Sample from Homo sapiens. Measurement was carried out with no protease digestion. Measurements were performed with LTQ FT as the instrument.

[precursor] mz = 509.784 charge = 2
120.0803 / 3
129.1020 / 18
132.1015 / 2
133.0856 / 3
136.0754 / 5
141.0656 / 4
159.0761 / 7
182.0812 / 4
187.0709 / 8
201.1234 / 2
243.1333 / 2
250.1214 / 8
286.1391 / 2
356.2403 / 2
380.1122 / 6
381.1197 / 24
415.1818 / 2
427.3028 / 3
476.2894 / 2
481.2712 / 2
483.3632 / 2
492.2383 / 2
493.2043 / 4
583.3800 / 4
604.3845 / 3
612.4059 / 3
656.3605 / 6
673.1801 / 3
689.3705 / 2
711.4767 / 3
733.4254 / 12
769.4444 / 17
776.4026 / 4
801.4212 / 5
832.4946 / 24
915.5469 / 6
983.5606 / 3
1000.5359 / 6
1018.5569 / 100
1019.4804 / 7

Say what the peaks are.
y2 = 250.1214; y4 = 476.2894; y5 = 604.3845; y6 = 733.4254; y7 = 832.4946; y8++ = 481.2712; b2 = 187.0709; b3 = 286.1391; b4 = 415.1818; b6 = 656.3605; b7 = 769.4444; a2 = 159.0761; p = 1018.5569; int. KLIK = 483.3632

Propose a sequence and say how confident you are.
GEVEKLIKC, almost certain

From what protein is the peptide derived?
Kelch-like protein 12 (KLHL12, Q53G59), residues 177 to 185.

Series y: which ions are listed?
y2, y4, y5, y6, y7 and y8.

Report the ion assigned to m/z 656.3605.
The annotation at m/z 656.3605 is b6, which stands for the first 6 residues (GEVEKL), charge 1+.

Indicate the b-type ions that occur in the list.
b2, b3, b4, b6 and b7.